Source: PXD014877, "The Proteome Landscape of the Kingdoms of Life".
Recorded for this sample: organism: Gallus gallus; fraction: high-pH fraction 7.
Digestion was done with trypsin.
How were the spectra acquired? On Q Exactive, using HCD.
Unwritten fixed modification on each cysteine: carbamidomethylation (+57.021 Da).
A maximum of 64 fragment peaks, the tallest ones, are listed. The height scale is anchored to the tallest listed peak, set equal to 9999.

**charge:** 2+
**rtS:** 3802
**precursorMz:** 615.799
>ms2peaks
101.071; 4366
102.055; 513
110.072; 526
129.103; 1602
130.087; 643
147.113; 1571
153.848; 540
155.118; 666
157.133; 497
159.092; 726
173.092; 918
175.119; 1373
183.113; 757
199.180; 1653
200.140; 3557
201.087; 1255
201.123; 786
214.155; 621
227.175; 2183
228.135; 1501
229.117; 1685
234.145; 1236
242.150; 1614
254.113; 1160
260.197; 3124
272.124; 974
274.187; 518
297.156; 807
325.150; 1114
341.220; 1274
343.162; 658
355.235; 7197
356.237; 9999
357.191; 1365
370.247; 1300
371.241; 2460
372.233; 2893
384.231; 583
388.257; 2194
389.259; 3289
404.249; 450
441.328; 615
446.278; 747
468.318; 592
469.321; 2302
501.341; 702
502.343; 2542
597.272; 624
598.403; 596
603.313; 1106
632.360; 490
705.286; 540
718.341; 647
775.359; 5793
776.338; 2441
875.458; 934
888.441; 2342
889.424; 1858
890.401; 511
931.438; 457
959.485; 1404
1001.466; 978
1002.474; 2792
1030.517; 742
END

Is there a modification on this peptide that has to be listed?
Modifications to report: none.

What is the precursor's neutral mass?
By the relation M = (m/z − 1.00728) × 2, M is 1229.583 Da.

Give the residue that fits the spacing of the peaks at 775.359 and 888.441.
The two peaks differ by 113.082; this matches leucine or isoleucine (L/I), residue mass 113.084.

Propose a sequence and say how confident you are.
EAAALGDAEEVR, probability 0.99

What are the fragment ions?
a1+	102.055
a2+	173.092
y1+	175.119
b2+	201.087
b3-H2O+	254.113
b3+	272.124
y2+	274.187
b4-H2O+	325.150
b4+	343.162
y5+	603.313
y6+	718.341
y7+	775.359
y8+	888.441
y9+	959.485
y10+	1030.517

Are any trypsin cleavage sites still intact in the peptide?
None were missed.

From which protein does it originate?
Ankyrin repeat domain 40 (ANKRD40, A0A8V1ALE9, Gallus gallus), residues 12 to 23; it is shared, with other genes numbering 1.

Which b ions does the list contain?
b2, b3 and b4.

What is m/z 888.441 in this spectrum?
m/z 888.441 is y8+: the last 8 residues (LGDAEEVR), charge 1+.